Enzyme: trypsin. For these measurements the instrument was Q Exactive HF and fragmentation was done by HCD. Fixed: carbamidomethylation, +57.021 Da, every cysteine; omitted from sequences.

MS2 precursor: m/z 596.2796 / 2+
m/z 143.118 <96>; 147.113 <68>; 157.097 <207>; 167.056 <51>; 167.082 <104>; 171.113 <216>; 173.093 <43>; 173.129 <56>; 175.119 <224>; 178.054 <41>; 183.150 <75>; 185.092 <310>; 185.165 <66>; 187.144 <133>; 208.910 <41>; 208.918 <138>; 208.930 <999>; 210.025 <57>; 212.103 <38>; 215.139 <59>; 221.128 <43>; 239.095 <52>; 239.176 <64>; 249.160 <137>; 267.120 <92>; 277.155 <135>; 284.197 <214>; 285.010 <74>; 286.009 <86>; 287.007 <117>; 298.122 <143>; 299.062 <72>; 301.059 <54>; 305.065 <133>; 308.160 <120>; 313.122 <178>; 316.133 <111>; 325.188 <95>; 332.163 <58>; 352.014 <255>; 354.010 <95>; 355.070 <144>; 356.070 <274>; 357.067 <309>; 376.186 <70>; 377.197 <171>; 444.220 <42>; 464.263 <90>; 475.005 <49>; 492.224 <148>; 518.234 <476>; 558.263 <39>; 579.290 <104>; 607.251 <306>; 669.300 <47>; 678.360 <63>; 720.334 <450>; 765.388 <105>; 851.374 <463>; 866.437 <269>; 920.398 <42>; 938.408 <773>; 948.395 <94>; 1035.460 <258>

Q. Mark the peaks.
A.
175.119	y1
377.197	y3
492.224	y4
607.251	y5
720.334	y6
851.374	y7
938.408	y8
1035.460	y9
518.234	y9^2
157.097	b2
920.398	y8-H2O
298.122	internal PSM-H2O
316.133	internal PSM
332.163	internal SML

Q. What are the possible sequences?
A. GVPSMLDDAMR (0.99)

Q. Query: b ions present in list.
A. b2.

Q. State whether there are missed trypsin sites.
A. None present.

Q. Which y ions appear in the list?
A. y1, y3, y4, y5, y6, y7, y8 and y9.